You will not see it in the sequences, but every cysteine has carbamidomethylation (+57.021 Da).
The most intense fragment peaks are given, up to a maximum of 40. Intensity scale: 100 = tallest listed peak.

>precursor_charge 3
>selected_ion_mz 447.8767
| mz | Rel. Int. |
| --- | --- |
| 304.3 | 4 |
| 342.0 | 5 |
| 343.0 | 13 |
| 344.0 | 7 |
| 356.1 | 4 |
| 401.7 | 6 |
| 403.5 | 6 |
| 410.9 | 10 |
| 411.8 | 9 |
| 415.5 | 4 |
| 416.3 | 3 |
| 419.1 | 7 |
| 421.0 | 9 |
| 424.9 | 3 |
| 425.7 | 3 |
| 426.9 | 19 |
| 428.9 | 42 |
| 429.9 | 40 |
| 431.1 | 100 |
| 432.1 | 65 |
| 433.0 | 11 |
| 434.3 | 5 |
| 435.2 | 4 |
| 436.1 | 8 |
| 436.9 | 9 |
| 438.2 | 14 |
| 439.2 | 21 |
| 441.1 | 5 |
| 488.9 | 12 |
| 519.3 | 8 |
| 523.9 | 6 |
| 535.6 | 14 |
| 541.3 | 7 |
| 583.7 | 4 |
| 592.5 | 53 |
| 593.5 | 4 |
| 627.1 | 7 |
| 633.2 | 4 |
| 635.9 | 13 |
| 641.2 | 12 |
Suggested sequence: DT(+79.97)VDATGTARVR
Posterior probability: 45%
Lower-ranked matches: ASNGDAWVEAHGK, 15%; anything else, 40%
Fragment ions (best match):
- 421.0: b(8)++
- 535.6: b(11)-H3PO4++

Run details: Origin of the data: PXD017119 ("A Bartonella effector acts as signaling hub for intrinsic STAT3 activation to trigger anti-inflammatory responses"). This sample is of Mus musculus origin. Acquired on LTQ Orbitrap Elite. Expect fragment mass errors of up to 0.5 m/z.